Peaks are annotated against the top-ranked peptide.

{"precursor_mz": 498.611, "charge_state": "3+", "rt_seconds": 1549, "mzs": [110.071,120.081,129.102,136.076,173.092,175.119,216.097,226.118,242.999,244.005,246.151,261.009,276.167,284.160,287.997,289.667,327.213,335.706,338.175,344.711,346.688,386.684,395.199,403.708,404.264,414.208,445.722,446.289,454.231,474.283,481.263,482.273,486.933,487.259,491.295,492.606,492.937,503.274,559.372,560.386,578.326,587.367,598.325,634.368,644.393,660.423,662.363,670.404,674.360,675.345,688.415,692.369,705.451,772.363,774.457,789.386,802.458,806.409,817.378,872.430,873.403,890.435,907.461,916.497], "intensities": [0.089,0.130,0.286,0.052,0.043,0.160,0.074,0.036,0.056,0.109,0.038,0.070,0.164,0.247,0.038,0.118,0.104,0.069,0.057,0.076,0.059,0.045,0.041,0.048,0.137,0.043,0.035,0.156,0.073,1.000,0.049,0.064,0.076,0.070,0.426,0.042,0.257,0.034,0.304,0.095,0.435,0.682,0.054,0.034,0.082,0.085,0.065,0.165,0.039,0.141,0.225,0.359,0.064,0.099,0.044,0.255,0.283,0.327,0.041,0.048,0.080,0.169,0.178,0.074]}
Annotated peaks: 175.119 [y1], 276.167 [y2], 404.264 [y3], 491.295 [y4], 246.151 [y4++], 578.326 [y5], 289.667 [y5++], 692.369 [y6], 346.688 [y6++], 806.409 [y7], 403.708 [y7++], 907.461 [y8], 454.231 [y8++], 327.213 [b3], 474.283 [b4], 587.367 [b5], 688.415 [b6], 344.711 [b6++], 802.458 [b7], 916.497 [b8], 674.360 [y6-H2O], 675.345 [y6-NH3], 338.175 [y6-NH3++], 789.386 [y7-NH3], 395.199 [y7-NH3++], 890.435 [y8-NH3], 445.722 [y8-NH3++], 670.404 [b6-H2O], 335.706 [b6-H2O++], 446.289 [a4], 559.372 [a5], 660.423 [a6], 492.606 [prec-H2O+++], 492.937 [prec-NH3+++], 216.097 [internal TN], 120.081 [F immonium]
Putative IDs:
- RLGFITNNSSKTR, 0.99
PTMs: none; Explained intensity: 77%; Backbone bonds with an ion: 10 of 12; Taxon: Homo sapiens

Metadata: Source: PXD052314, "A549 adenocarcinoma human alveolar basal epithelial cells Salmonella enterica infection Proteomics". Species listed for the study: Escherichia coli and Homo sapiens. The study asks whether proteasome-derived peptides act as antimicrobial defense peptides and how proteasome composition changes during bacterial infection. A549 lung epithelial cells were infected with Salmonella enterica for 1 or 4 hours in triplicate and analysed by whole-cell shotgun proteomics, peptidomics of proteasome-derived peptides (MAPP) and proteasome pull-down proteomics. Sample details: strain: A549; material: cells. These are peptides measured without any protease digest. Instrument: Orbitrap Exploris 480; fragmentation: HCD.